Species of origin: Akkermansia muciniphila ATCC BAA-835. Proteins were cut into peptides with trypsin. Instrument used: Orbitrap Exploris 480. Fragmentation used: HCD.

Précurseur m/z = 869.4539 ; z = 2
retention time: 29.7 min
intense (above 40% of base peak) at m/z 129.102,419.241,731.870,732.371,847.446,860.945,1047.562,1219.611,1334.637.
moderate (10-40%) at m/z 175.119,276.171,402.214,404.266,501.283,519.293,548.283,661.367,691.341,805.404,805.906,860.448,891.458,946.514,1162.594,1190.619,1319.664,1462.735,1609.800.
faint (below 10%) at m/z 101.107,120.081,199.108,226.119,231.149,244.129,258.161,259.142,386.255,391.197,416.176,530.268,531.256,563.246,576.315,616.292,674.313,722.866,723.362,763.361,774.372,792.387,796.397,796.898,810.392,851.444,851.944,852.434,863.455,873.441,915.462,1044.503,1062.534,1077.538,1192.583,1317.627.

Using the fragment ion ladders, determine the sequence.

The precursor ion (m/z 869.4539, charge 2+) has a neutral mass of 1736.893 Da.

y series, read from the C-terminus, starting from water plus a proton (19.018):
y1 175.119: +156.101 = R
y3 419.241: +244.122 = perhaps F + P, or L/I + M (order unknown)
y4 548.283: +129.042 = E
y5 661.367: +113.084 = L/I
y6 847.446: +186.079 = W
y7 946.514: +99.068 = V
y8 1047.562: +101.048 = T
y9 1162.594: +115.032 = D
y10 1219.611: +57.017 = G
y11 1334.637: +115.026 = D
y12 1462.735: +128.098 = K
y13 1609.800: +147.065 = F
Last y -> MH+ (whole peptide): 128.10 = K

The b ladder begins at 1.007 (a proton) and is read from the N-terminus:
b2 276.171: +275.164 = perhaps F + K (order unknown)
b3 404.266: +128.095 = K
b4 519.293: +115.027 = D
b5 576.315: +57.022 = G
b6 691.341: +115.026 = D
b7 792.387: +101.046 = T
b8 891.458: +99.071 = V
b9 1077.538: +186.080 = W
b10 1190.619: +113.081 = L/I
b11 1319.664: +129.045 = E
Remaining mass between the last b ion and MH+ - H2O: 400.23 = a stretch of undetermined residues

Reading, N- to C-terminus: KFKDGDTVWLE<244.122>R (unresolved stretches are given as masses). L = Leu or Ile.

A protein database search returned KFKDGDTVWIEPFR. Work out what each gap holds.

244.122 = PF (calculated 244.121)
Its calculated mass is 1736.889 Da, and the precursor gives 1736.893.

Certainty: confident, 99%
Fragment ions:
1334.64 → y11
732.37 → y12^2+ isotope
847.45 → y6
731.87 → y12^2+
1219.61 → y10
419.24 → y3
1047.56 → y8
860.95 → prec-NH3^2+
805.91 → y13^2+ isotope
548.28 → y4
276.17 → b2
805.40 → y13^2+
1462.74 → y12
691.34 → b6
661.37 → y5
891.46 → b8
860.45 → prec-H2O^2+
946.51 → y7
519.29 → b4
404.27 → b3
1319.66 → b11
501.28 → b4-H2O
175.12 → y1
1609.80 → y13
402.21 → y3-NH3
1190.62 → b10
1162.59 → y9
1077.54 → b9
792.39 → b7
416.18 → internal-KDGD
391.20 → internal-FKD
258.16 → b2-H2O
723.36 → y12-NH3^2+
120.08 → imm. F
101.11 → a1
722.87 → y12-H2O^2+
873.44 → b8-H2O
259.14 → b2-NH3
796.90 → y13-NH3^2+
530.27 → y4-H2O
796.40 → y13-H2O^2+
244.13 → internal-KD
774.37 → b7-H2O
576.32 → b5
531.26 → y4-NH3
674.31 → b6-NH3
386.26 → b3-H2O